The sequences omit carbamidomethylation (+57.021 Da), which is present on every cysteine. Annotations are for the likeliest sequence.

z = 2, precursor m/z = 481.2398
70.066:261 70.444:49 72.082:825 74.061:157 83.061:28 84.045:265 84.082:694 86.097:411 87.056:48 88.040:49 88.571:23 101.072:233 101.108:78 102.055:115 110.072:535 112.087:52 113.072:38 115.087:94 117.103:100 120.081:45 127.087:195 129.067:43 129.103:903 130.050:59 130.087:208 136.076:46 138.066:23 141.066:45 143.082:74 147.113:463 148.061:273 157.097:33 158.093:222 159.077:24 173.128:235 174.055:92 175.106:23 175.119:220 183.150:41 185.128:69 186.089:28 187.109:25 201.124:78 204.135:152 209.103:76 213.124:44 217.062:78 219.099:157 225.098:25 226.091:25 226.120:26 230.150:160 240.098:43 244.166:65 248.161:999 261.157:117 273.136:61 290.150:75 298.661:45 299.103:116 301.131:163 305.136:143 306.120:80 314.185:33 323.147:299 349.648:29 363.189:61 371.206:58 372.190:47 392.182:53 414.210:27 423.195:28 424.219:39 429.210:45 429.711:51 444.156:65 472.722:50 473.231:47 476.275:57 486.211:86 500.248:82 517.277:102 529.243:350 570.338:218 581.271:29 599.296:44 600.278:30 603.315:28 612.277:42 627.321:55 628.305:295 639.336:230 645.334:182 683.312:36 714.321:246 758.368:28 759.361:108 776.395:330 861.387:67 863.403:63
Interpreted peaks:
* 147.113 = y(1)
* 248.161 = y(2)
* 363.189 = y(3)
* 476.275 = y(4)
* 639.336 = y(5)
* 776.395 = y(6)
* 424.219 = y(7)^2
* 186.089 = b(2)
* 323.147 = b(3)
* 486.211 = b(4)
* 599.296 = b(5)
* 714.321 = b(6)
* 129.103 = y(1)-H2O
* 130.087 = y(1)-NH3
* 230.150 = y(2)-H2O
* 305.136 = b(3)-H2O
* 306.120 = b(3)-NH3
* 87.056 = a(1)
* 158.093 = a(2)
* 392.182 = int YLD
* 529.243 = int HYLD
* 74.061 = imm T
* 84.082 = imm K-NH3
* 86.097 = imm L/I
* 88.040 = imm D
* 101.108 = imm K
* 110.072 = imm H
* 136.076 = imm Y
Proposed peptides: {"NAHYLDTK": 0.99}
PTMs: none
Molecular formula: C42H64N12O14
Calculated mass: 960.4665 Da
Precursor mass error: -1.5 ppm
Explained intensity: 51%
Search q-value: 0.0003
Species: Enterobacter cloacae
Observed mass: 960.465 Da

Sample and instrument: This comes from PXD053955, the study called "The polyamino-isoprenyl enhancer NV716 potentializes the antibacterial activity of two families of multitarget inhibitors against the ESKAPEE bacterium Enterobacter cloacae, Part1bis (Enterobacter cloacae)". Sample organism: Enterobacter cloacae. Sample details: strain: ATCC 23355; material: cell lysate; extract: streptavidin enrichment of click-labelled proteins. The peptides come from proteins digested with trypsin. Instrument of acquisition: Q Exactive Plus. Where isotope peaks gave a fragment's charge, it was converted to its singly charged m/z.